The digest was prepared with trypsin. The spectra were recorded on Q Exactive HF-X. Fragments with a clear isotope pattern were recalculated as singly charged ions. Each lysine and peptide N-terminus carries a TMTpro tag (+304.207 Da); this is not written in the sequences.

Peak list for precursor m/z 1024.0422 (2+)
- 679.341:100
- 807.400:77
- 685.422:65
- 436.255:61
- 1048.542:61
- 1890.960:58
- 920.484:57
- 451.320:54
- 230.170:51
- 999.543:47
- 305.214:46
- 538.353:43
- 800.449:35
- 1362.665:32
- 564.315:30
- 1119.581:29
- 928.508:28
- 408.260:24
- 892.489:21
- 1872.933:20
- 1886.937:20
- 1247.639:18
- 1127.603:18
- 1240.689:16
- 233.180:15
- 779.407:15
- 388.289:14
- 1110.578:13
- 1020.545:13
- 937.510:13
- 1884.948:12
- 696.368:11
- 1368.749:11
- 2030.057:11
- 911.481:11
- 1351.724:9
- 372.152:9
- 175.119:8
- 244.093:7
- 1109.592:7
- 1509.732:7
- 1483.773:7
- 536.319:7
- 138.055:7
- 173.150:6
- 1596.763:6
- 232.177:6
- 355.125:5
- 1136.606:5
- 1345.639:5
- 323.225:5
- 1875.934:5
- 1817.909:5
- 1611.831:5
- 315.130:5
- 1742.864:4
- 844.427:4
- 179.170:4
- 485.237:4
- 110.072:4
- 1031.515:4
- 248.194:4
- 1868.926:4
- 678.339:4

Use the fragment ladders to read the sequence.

The 2+ precursor ion, m/z 1024.0422, has neutral mass 2046.070 Da.

y ions in order from the C-terminus, measured from water plus a proton (19.018):
y1 451.320: +432.302 = K(+304.21)
y2 538.353: +87.033 = S
y3 685.422: +147.069 = F
y4 800.449: +115.027 = D
y5 928.508: +128.059 = Q
y6 999.543: +71.035 = A
y7 1127.603: +128.060 = Q
y8 1240.689: +113.086 = L/I
y9 1368.749: +128.060 = Q
y10 1483.773: +115.024 = D
y11 1611.831: +128.058 = Q
Intact peptide (MH+) less the final y ion: 435.25 = M with the terminal +304.21

The b series goes from the N-terminus, and its starting value is a proton (1.007):
b1 436.255: +435.248 = M with the terminal +304.21
b2 564.315: +128.060 = Q
b3 679.341: +115.026 = D
b4 807.400: +128.059 = Q
b5 920.484: +113.084 = L/I
b6 1048.542: +128.058 = Q
b7 1119.581: +71.039 = A
b8 1247.639: +128.058 = Q
b9 1362.665: +115.026 = D
b10 1509.732: +147.067 = F
b11 1596.763: +87.031 = S
Mass difference, last b ion to MH+ minus H2O: 432.30 = K(+304.21)

MQDQLQAQDFSK matches; calculated mass 2046.070 Da. Caveat: nothing in these steps tells L from I.

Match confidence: almost certain, 99%
Peaks accounted for:
451.320: y1
538.353: y2
685.422: y3
800.449: y4
928.508: y5
999.543: y6
1127.603: y7
1240.689: y8
1368.749: y9
1483.773: y10
1611.831: y11
436.255: b1
564.315: b2
679.341: b3
807.400: b4
920.484: b5
1048.542: b6
1119.581: b7
1247.639: b8
1362.665: b9
1509.732: b10
1596.763: b11
911.481: y5-NH3
1109.592: y7-H2O
1110.578: y7-NH3
1351.724: y9-NH3
1031.515: b6-NH3
1345.639: b9-NH3
408.260: a1
536.319: a2
779.407: a4
892.489: a5
1020.545: a6
244.093: QD internal
315.130: AQD internal
372.152: QDQ internal
485.237: QDQL internal
305.214: whole tag